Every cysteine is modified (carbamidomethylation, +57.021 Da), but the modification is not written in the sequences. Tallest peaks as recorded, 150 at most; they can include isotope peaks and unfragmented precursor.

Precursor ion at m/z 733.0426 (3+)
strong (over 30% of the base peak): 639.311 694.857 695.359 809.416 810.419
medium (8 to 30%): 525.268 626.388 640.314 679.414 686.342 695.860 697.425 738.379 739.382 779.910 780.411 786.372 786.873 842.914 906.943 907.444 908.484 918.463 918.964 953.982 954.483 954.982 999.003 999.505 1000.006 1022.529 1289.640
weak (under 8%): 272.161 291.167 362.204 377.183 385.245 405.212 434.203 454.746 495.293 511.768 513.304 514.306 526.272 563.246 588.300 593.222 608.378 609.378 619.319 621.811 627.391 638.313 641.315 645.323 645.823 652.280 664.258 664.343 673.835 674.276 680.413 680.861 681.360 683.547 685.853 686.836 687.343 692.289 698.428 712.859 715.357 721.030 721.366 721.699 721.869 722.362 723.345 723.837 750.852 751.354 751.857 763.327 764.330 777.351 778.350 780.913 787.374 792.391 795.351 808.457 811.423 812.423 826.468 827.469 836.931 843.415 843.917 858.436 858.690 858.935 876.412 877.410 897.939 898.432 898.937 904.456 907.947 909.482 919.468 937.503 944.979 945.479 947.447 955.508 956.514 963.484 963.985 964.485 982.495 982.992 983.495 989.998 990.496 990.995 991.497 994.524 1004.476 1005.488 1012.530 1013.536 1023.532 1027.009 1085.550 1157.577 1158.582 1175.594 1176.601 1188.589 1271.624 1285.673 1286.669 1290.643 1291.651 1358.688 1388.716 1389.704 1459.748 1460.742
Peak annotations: 272.161 [b3]; 291.167 [y3]; 362.204 [y4]; 377.183 [int YNV]; 385.245 [b4]; 405.212 [y8^2]; 434.203 [int GYNV]; 454.746 [y9^2]; 495.293 [b5-H2O]; 511.768 [y10^2]; 513.304 [b5]; 514.306 [b5 iso1]; 525.268 [y5]; 526.272 [y5 iso1]; 608.378 [b6-H2O]; 609.378 [b6-H2O iso1]; 621.811 [y12^2]; 626.388 [b6]; 627.391 [b6 iso1]; 639.311 [y6]; 640.314 [y6 iso1]; 641.315 [y6 iso2]; 679.414 [b7-H2O]; 680.413 [b7-H2O iso1]; 697.425 [b7]; 698.428 [b7 iso1]; 738.379 [y7]; 739.382 [y7 iso1]; 750.852 [y14^2]; 751.354 [y14^2 iso1]; 751.857 [y14^2 iso2]; 786.372 [y15^2]; 786.873 [y15^2 iso1]; 787.374 [y15^2 iso2]; 792.391 [y8-NH3]; 808.457 [b8-H2O]; 809.416 [y8]; 810.419 [y8 iso1]; 811.423 [y8 iso2]; 812.423 [y8 iso3]; 826.468 [b8]; 827.469 [b8 iso1]; 842.914 [y16^2]; 843.415 [y16^2 iso1]; 843.917 [y16^2 iso2]; 897.939 [y17-H2O^2]; 898.432 [y17-NH3^2]; 898.937 [y17-NH3^2 iso1]; 906.943 [y17^2]; 907.444 [y17^2 iso1]; 907.947 [y17^2 iso2]; 908.484 [y9]; 909.482 [y9 iso1]; 937.503 [b9-H2O]; 954.483 [y18-H2O^2]; 954.982 [y18-H2O^2 iso1]; 955.508 [b9]; 956.514 [b9 iso1]; 963.484 [y18^2]; 963.985 [y18^2 iso1]; 964.485 [y18^2 iso2]; 989.998 [y19-H2O^2]; 990.496 [y19-NH3^2]; 990.995 [y19-NH3^2 iso1]; 991.497 [y19-NH3^2 iso2]; 994.524 [b10-H2O]; 999.003 [y19^2]; 999.505 [y19^2 iso1]; 1000.006 [y19^2 iso2]; 1012.530 [b10]; 1013.536 [b10 iso1]; 1022.529 [y10]; 1023.532 [y10 iso1]; 1157.577 [b11-H2O]; 1158.582 [b11-H2O iso1]; 1175.594 [b11]; 1176.601 [b11 iso1]; 1271.624 [b12-H2O]; 1289.640 [b12]; 1290.643 [b12 iso1]; 1291.651 [b12 iso2]; 1388.716 [b13]; 1459.748 [b14]; 1460.742 [b14 iso1]
Peptide: SIALQLAEEGYNVAVNYAGSK [99%]
Formula: C97H153N25O33; Calculated monoisotopic mass: 2196.1063 Da; Precursor error: -0.1 ppm; Bond coverage: 17 of 20; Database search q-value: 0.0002; From protein: 3-oxoacyl-[acyl-carrier-protein] reductase FabG (fabG, P0A0H9); Observed mass: 2196.106 Da; Order not fixed by the main ion series: S1-I2, G19-K21

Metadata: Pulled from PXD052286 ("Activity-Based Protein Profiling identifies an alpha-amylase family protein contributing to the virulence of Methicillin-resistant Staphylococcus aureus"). Material from Staphylococcus aureus was analysed. The sample: strain: USA300 JE2; material: cells; medium: tryptic soy agar with 100 mM MgCl2; time: 24 h growth; extract: streptavidin enrichment of probe-labelled proteins. Protease used: trypsin. These are CID spectra acquired on LTQ Orbitrap.